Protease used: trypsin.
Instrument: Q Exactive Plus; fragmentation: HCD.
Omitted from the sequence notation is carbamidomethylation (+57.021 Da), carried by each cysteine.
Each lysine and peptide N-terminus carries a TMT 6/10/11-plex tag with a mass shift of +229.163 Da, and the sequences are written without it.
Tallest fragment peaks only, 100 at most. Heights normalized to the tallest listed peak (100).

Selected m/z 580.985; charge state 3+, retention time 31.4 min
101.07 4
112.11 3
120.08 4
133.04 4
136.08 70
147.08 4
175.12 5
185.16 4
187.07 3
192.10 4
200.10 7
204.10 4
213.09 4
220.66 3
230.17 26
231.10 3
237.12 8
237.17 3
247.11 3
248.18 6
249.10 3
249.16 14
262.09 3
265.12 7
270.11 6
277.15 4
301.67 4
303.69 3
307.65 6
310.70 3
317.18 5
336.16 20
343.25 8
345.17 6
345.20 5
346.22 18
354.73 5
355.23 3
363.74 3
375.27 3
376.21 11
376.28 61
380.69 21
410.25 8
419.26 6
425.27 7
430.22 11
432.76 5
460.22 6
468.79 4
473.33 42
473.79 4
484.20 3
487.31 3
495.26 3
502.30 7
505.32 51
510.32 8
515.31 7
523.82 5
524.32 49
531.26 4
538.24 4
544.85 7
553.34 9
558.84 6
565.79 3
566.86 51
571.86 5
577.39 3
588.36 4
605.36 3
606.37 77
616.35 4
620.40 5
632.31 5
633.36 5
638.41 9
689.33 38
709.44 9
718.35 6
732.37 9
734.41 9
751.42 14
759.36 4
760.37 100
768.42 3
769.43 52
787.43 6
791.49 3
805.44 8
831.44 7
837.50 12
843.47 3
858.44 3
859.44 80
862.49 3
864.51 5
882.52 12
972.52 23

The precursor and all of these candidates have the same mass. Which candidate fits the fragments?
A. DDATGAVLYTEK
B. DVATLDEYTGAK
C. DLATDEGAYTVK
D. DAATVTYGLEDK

A, that is, DDATGAVLYTEK.

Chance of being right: 99%
Peak assignments: 376.28 [y1]; 505.32 [y2]; 606.37 [y3]; 303.69 [y3(2+)]; 769.43 [y4]; 882.52 [y5]; 345.20 [b1]; 460.22 [b2]; 531.26 [b3]; 632.31 [b4]; 689.33 [b5]; 760.37 [b6]; 859.44 [b7]; 972.52 [b8]; 487.31 [y2-H2O]; 588.36 [y3-H2O]; 751.42 [y4-H2O]; 376.21 [y4-H2O(2+)]; 864.51 [y5-H2O]; 432.76 [y5-H2O(2+)]; 732.37 [a6]; 831.44 [a7]; 187.07 [internal DA]; 213.09 [internal TE-H2O]; 231.10 [internal TE]; 237.12 [internal YT-CO]; 247.11 [internal YT-H2O]; 249.16 [internal LY-CO]; 265.12 [internal YT]; 277.15 [internal LY]; 136.08 [Y immonium]; 230.17 [cleaved tag]